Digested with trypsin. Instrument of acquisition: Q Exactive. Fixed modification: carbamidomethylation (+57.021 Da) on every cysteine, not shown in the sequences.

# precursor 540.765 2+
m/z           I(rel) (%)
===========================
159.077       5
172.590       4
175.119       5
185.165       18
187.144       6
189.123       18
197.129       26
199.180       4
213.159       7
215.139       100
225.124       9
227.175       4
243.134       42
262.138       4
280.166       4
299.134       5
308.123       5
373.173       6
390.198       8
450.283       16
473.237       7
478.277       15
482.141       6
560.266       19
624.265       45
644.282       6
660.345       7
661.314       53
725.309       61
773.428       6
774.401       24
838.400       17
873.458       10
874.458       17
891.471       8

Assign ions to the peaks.
215.14 a2, 725.31 y6, 661.31 y6-CH4SO, 624.27 y5, 243.13 b2, 774.40 y7-CH4SO, 560.27 y5-CH4SO, 838.40 y7, 225.12 b2-H2O, 390.20 y3, 473.24 y4-CH4SO, 373.17 y3-NH3, 262.14 y2, 227.18 internal LL, 199.18 internal LL-CO

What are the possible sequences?
ELLTSM[Oxidation]QDK [99%]

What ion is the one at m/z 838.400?
m/z 838.400 is labelled y7, which refers to the last 7 residues (LTSMQDK), charge 1+.

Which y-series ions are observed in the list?
y2, y3, y5, y6 and y7.